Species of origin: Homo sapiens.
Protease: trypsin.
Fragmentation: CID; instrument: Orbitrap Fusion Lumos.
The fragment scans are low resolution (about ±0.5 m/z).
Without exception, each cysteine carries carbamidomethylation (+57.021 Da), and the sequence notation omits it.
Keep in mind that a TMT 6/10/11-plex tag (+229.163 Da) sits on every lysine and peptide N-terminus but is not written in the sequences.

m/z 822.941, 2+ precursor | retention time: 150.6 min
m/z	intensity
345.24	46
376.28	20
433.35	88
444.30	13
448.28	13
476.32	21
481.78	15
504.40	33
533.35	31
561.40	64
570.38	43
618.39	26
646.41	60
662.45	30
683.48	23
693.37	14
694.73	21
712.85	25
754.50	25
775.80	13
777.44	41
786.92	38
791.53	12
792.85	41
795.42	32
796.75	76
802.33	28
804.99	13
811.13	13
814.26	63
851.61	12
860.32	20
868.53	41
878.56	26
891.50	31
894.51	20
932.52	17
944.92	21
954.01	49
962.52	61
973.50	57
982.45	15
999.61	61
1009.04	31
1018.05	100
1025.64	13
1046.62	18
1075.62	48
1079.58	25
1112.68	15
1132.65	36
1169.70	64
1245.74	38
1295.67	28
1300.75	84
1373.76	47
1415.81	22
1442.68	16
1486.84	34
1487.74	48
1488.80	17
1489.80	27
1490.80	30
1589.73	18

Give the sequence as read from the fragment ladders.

The precursor at m/z 822.941 with charge 2+ has a neutral mass of 1643.867 Da.

Here is the y series, read from the C-terminus and starting from water plus a proton (19.018):
y? 570.38: +551.36 = a gap of unknown composition
y? 683.48: +113.10 = L/I
y? 754.50: +71.02 = A
y? 868.53: +114.03 = N
y? 999.61: +131.08 = M
y? 1112.68: +113.07 = L/I
y? 1169.70: +57.02 = G
y? 1300.75: +131.05 = M
From the final y ion to the whole peptide (MH+): 344.12 = D with the terminal +229.16

Series: b; read from: N-terminus; start: a proton (1.007):
b1 345.24: +344.23 = D with the terminal +229.16
b2 476.32: +131.08 = M
b3 533.35: +57.03 = G
b4 646.41: +113.06 = L/I
b5 777.44: +131.03 = M
b6 891.50: +114.06 = N
b7 962.52: +71.02 = A
b8 1075.62: +113.10 = L/I
b9 1132.65: +57.03 = G
b10 1245.74: +113.09 = L/I
b11 1373.76: +128.02 = Q
Remaining mass between the last b ion and MH+ - H2O: 253.10 = a gap, perhaps P + R

Putting the steps together: DMGLMNALGLQ{253.10}. This is not a full sequence. Read L as L or I.

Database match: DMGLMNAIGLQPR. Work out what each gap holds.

Gap 253.10 -> PR (253.154)
Calculated mass 1643.869 Da; observed 1643.867 Da.

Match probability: 0.99
Identified fragments:
ion	m/z
y12	1300.75
y11	1169.70
prec-H2O^2	814.26
b7	962.52
y9	999.61
b4	646.41
b8	1075.62
b11	1373.76
b1	345.24
y5	570.38
b5	777.44
y8	868.53
b10	1245.74
b9	1132.65
b6	891.50
b3	533.35
a4	618.39
y7	754.50
y6	683.48
b2	476.32
y10	1112.68
a2	448.28
y8-NH3	851.61